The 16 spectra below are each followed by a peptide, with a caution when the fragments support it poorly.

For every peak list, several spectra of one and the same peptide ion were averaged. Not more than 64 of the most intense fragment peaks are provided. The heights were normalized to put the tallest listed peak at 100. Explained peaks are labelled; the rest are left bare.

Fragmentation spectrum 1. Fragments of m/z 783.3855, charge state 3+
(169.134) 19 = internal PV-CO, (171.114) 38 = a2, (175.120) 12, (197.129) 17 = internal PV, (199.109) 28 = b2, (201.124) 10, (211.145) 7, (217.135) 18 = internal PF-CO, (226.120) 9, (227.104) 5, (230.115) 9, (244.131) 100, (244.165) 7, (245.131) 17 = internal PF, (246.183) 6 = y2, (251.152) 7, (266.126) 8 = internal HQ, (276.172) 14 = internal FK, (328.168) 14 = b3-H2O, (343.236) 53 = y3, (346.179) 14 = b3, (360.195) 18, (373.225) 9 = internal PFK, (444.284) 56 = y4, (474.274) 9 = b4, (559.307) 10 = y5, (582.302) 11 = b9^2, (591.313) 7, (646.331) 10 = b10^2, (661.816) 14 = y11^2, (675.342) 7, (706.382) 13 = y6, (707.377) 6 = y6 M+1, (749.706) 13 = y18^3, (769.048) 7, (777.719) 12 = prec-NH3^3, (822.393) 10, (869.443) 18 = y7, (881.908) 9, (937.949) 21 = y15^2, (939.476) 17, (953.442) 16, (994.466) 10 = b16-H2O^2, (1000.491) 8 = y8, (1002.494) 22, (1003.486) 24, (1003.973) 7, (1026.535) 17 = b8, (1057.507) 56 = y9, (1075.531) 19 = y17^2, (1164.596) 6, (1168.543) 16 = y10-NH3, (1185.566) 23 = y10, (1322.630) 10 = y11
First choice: TPFKLEFYHQGMYFDTPVK, 99%
Explained intensity: 66% | Bonds covered: 14 of 18 | Order taken from the database: L5-Y8, V18-K19

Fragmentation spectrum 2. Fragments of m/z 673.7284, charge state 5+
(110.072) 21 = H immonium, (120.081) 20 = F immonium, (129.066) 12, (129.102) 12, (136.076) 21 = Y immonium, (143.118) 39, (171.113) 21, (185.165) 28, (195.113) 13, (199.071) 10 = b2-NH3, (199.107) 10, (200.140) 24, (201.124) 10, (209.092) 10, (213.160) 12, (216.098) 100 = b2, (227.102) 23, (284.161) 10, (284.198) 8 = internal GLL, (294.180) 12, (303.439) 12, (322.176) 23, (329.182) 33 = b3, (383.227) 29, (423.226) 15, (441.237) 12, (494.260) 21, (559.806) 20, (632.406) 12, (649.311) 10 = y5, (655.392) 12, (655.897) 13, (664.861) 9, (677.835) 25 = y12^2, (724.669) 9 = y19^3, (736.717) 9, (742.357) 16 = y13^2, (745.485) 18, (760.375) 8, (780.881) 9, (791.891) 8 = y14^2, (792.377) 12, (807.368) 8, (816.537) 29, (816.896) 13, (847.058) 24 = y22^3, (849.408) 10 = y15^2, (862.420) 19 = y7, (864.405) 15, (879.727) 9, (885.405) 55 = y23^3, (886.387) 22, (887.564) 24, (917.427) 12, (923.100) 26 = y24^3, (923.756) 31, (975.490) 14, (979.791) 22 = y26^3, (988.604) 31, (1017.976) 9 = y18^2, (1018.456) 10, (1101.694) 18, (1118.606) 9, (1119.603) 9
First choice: TNLVGLLDGYFHHEADVEGGQHLNVNVM(ox)NR, 99%
Explained intensity: 38% | Bonds covered: 14 of 29 | Order taken from the database: T1-N2, G5-L6, G9-F11, H13-A15, G19-L23, N24-V25, N26-R30

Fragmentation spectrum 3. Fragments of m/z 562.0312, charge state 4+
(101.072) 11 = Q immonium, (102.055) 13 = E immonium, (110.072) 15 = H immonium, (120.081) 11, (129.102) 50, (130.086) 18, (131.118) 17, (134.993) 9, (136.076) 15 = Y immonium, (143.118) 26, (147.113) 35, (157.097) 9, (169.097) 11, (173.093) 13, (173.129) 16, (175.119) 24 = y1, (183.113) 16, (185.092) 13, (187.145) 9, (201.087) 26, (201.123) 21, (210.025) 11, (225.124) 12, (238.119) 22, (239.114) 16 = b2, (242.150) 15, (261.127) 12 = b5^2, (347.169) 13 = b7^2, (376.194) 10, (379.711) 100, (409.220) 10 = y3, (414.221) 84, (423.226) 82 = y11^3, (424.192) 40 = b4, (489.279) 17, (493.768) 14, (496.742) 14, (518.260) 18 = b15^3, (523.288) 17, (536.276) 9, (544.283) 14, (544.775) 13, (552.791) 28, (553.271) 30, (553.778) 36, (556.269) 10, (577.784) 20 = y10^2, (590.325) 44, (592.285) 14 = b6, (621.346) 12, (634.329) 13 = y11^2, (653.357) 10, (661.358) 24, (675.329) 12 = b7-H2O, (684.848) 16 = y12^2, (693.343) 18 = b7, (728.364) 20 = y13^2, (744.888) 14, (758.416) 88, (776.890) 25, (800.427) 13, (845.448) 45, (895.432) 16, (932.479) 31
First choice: THGQPATPSTIGKEM(ox)ANVAYR, 99%
Explained intensity: 26% | Bonds covered: 12 of 20 | Order taken from the database: T1-H2, G3-Q4, G12-M15, A16-V18, A19-Y20

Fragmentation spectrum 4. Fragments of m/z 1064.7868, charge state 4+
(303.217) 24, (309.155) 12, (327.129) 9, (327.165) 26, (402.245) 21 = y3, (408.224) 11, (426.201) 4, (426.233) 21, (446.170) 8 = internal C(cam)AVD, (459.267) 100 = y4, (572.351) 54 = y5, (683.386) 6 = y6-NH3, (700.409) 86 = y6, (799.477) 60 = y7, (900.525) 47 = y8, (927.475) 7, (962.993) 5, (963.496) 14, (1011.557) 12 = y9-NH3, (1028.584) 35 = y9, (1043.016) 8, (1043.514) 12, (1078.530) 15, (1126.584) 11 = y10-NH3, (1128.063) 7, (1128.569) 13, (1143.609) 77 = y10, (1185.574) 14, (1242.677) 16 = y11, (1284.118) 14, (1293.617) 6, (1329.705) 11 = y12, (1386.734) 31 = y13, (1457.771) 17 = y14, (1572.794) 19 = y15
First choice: TAALAAATTVN(deam)GGTVHFKGEVVN(deam)AAC(cam)AVDAGSVDQTVQLGQVR, 90%
Explained intensity: 73% | Bonds covered: 13 of 42 | Order taken from the database: T1-V28, Q41-R43

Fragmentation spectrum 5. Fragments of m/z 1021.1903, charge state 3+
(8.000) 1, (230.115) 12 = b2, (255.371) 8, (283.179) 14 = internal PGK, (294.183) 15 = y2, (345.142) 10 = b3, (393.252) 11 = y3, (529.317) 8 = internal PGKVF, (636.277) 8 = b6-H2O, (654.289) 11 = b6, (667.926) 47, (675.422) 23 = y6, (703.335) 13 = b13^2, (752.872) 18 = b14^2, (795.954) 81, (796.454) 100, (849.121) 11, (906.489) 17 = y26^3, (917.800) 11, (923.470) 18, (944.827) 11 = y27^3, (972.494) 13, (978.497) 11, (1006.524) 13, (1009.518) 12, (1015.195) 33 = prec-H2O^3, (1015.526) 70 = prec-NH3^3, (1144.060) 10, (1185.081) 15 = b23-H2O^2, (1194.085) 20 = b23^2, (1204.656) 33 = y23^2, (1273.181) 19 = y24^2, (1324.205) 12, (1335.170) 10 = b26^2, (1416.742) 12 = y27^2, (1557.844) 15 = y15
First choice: TQDATHGNSLSHRVPGSIGQNQTPGKVFK, 90%
Explained intensity: 54% | Bonds covered: 9 of 28 | Order taken from the database: T1-Q2, A4-T5, G7-R13, P15-T23, P24-K26, F28-K29

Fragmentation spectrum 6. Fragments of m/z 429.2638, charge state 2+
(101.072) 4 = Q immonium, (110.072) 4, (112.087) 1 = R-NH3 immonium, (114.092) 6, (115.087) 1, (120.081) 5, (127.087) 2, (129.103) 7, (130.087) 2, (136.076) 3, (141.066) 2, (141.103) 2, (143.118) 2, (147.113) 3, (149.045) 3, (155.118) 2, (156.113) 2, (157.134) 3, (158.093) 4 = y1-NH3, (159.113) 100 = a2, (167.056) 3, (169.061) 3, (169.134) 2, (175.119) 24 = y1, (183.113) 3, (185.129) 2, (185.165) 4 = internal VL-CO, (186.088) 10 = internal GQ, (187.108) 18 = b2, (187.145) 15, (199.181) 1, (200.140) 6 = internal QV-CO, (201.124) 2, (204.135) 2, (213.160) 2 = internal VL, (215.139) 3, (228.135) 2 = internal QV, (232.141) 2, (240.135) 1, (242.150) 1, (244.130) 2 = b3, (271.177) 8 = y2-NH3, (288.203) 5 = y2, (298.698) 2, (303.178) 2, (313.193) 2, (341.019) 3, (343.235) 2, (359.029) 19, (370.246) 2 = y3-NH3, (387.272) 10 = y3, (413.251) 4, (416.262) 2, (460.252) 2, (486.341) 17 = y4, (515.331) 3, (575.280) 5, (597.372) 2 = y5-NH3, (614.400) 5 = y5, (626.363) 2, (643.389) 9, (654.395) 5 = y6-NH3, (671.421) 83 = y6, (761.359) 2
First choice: SVGQVVLR, 99%
Explained intensity: 68% | Bonds covered: 6 of 7 | Order taken from the database: S1-V2

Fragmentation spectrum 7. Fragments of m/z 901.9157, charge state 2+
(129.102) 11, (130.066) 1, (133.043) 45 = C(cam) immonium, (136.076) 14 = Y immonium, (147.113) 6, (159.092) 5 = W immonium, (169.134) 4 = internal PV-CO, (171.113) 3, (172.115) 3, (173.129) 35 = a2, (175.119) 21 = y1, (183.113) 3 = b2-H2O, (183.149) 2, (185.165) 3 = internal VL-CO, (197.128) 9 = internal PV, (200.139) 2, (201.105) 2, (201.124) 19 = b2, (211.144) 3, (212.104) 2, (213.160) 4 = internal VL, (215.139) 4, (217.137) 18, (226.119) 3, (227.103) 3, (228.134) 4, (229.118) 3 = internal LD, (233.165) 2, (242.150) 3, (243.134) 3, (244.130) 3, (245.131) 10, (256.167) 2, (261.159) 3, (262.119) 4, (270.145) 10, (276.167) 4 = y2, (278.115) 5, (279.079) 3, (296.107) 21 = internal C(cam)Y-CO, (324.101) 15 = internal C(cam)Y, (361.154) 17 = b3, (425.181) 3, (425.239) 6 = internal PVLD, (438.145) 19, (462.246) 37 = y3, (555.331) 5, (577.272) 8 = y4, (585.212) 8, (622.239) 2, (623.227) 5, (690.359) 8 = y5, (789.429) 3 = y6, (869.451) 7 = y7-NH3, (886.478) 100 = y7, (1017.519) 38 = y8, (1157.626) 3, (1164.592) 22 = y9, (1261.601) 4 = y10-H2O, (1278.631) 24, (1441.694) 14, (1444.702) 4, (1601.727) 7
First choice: TVC(cam)YN(deam)FMPVLDWTR, 99%
Explained intensity: 69% | Bonds covered: 11 of 13 | Order taken from the database: T1-V2, Y4-N5

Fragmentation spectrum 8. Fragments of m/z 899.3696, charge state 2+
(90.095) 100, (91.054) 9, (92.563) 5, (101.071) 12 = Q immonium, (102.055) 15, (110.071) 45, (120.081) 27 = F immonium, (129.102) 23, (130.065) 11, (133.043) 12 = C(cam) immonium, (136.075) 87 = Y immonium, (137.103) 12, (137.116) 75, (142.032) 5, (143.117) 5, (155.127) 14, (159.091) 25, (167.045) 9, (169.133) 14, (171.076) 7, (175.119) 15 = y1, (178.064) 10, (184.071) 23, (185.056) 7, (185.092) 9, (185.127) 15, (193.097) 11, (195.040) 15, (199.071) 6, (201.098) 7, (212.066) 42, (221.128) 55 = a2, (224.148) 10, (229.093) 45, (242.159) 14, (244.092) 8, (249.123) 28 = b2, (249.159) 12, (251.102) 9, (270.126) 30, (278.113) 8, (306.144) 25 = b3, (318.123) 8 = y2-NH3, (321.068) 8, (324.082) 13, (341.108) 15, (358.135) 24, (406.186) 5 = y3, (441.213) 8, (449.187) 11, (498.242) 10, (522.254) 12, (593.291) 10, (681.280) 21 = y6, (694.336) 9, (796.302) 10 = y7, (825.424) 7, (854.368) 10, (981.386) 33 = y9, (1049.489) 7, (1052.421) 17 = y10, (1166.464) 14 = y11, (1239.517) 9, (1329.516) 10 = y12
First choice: TFGYYNAGQDCTAAC(cam)R, 99%
Explained intensity: 32% | Bonds covered: 10 of 15 | Order taken from the database: T1-F2, G8-Q9, C11-A13, A14-C15

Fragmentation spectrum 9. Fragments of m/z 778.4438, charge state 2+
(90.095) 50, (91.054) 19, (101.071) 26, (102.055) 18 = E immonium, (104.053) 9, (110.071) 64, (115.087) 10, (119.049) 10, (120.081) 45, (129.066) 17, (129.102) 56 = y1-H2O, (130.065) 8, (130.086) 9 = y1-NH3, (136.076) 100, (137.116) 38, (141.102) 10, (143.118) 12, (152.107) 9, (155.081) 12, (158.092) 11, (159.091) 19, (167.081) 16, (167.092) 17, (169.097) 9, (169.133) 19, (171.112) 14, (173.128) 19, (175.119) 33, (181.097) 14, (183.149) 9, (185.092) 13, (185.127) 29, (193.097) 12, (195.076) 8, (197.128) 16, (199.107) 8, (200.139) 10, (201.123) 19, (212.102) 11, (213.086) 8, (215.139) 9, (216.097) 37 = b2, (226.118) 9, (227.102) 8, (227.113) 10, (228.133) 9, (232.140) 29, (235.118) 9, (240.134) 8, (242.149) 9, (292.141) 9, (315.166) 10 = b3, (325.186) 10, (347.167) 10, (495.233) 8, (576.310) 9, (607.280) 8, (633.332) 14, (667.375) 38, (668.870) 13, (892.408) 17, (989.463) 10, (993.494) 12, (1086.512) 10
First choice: TNVAELNALVERVK, 60%

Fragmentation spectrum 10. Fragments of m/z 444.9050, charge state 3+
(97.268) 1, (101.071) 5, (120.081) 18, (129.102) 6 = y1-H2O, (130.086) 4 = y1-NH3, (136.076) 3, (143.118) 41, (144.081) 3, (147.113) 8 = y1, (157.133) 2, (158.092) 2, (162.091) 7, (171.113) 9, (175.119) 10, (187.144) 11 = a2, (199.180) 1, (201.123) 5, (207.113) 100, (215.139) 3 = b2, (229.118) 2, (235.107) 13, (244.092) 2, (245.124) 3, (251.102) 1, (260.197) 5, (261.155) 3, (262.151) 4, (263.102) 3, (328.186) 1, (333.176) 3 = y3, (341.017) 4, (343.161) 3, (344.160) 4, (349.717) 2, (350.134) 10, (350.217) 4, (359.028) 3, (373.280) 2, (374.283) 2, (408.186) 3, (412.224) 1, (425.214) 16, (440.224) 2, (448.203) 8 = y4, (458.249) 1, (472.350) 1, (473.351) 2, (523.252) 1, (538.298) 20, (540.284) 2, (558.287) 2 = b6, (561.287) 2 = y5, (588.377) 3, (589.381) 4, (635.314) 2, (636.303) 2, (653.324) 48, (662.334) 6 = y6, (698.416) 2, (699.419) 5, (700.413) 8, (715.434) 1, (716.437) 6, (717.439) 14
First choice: TIASNAITIN(deam)GEK, 90%
Explained intensity: 11% | Bonds covered: 7 of 12 | Order taken from the database: T1-I2, A3-A6, G11-E12

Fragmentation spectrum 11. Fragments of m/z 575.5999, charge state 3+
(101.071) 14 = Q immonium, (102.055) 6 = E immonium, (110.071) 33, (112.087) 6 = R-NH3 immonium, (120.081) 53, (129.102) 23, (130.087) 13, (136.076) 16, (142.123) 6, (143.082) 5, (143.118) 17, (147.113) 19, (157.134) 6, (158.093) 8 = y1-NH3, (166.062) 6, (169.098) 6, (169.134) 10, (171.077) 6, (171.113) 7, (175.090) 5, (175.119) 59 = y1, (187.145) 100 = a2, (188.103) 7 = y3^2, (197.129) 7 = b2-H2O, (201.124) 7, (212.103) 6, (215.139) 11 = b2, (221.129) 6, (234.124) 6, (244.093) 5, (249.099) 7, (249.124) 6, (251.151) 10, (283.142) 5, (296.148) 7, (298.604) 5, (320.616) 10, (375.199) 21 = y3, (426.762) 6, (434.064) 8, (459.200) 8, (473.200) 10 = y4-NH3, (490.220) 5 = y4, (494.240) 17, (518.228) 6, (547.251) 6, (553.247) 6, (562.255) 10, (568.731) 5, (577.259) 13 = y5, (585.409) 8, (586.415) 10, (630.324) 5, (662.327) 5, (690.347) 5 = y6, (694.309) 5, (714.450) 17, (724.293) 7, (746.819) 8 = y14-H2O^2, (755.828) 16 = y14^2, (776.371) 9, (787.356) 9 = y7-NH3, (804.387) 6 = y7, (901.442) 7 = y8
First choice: TISGQDALPNISDAER + a potassium ion in place of a proton (+37.956 Da) (site open), 99%

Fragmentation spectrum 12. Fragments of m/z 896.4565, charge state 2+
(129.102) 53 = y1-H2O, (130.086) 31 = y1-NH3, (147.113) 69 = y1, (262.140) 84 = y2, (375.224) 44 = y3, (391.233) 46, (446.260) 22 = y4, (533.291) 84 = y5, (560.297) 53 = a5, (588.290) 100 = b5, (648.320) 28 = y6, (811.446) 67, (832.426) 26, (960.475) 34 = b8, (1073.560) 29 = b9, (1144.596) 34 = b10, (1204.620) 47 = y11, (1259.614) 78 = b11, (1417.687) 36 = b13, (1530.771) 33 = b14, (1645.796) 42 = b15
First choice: SRMNVPFQLADSALDK, 99%
Explained intensity: 87% | Bonds covered: 9 of 15 | Order taken from the database: S1-V5, P6-Q8

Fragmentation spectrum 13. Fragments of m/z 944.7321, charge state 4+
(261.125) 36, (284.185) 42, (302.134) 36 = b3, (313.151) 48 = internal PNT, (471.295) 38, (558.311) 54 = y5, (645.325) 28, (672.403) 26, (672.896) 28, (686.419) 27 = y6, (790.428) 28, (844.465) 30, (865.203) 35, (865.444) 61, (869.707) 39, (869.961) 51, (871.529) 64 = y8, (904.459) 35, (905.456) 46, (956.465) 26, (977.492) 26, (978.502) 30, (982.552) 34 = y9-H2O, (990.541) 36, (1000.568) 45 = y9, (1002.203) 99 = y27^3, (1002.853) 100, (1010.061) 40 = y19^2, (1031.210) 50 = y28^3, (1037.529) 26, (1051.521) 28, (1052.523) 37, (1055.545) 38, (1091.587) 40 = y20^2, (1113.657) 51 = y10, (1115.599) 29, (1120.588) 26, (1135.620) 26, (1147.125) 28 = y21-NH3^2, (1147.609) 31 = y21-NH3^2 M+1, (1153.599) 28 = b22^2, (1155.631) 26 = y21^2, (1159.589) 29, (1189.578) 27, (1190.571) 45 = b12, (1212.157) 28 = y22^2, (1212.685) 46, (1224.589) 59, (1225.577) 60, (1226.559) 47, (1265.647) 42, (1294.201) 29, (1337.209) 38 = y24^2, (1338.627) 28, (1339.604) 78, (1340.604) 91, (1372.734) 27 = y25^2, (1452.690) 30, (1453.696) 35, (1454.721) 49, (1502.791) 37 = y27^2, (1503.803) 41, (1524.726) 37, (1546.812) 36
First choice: SVDPNTASPYASYLQYGHIAGIDEILEGKKPITDL, 90%
Explained intensity: 34% | Bonds covered: 16 of 34 | Order taken from the database: S1-D3, P4-A7, P9-Y10, G17-I22, D23-I25, G28-K29, P31-L35

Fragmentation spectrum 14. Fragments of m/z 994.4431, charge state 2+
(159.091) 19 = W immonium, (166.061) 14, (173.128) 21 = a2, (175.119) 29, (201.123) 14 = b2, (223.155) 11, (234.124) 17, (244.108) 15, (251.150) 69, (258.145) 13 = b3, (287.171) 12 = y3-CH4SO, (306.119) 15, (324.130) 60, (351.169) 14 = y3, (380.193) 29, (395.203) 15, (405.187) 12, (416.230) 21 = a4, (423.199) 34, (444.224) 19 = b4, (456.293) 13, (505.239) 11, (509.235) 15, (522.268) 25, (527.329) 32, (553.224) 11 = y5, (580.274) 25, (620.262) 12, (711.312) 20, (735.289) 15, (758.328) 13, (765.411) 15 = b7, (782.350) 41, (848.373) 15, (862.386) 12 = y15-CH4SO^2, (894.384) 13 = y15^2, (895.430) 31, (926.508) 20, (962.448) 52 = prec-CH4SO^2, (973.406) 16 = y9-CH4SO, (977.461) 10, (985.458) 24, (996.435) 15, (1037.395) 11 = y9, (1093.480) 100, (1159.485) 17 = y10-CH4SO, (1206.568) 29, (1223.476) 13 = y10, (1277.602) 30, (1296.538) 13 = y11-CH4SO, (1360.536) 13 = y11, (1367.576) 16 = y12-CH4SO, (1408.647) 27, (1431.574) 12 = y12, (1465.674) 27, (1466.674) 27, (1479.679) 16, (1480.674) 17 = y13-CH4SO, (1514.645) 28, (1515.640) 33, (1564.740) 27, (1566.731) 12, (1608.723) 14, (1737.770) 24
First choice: TVGWIAHWSEMHSDGM(ox)K, 90%
Explained intensity: 26% | Bonds covered: 9 of 16 | Order taken from the database: T1-V2, S9-H12, S13-D14, G15-K17

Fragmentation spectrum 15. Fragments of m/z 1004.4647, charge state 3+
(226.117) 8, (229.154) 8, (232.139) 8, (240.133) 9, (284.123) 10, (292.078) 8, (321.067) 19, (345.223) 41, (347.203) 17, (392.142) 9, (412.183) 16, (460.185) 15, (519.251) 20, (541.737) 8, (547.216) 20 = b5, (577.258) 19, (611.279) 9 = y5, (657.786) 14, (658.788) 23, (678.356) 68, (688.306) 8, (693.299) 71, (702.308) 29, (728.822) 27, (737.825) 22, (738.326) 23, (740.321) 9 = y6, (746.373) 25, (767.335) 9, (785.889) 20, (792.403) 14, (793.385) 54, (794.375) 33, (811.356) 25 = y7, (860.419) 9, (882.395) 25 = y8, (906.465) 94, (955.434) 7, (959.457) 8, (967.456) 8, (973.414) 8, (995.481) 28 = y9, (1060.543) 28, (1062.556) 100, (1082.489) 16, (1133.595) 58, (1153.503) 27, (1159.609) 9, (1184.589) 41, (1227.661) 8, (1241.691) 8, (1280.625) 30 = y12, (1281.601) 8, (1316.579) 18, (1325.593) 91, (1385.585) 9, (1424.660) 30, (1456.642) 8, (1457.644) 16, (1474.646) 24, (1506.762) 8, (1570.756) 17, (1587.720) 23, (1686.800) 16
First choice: TGQEMPMEMADLNAVLGEVIAAESGYER, 90%
Explained intensity: 10% | Bonds covered: 7 of 27 | Order taken from the database: T1-M5, P6-L16, G17-V19, S24-R28

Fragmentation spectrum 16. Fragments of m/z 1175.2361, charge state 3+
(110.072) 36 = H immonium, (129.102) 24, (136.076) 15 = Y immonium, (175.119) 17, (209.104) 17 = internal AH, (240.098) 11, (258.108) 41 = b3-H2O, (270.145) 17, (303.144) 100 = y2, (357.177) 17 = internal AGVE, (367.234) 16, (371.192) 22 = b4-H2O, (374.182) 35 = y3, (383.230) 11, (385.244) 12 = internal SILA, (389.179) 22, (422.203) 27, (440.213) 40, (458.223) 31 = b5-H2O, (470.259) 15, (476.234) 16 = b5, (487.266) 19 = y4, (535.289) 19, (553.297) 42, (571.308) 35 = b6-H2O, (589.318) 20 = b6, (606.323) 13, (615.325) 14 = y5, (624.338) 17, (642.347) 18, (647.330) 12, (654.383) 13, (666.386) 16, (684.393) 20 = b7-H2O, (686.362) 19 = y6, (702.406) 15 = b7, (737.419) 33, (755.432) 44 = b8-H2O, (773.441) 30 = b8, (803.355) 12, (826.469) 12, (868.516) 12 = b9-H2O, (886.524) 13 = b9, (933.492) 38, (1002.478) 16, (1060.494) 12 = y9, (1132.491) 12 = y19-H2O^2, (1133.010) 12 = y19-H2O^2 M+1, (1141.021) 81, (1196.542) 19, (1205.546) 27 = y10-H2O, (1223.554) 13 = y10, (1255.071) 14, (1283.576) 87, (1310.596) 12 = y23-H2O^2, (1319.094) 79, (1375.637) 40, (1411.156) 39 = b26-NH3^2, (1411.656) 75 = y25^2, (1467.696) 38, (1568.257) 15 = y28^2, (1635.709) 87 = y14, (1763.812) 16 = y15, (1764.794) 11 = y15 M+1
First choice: TSSLSILAIAGVEPYQ(deam)EKPGEEYMNEAQLAHF, 70% or TSSLSILAIAGVEPYQEKPGEEYMN(deam)EAQLAHF, 20%
The doubt is over which residue is modified.

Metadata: Taxonomy: Escherichia coli. Tandem mass spectra were obtained by HCD.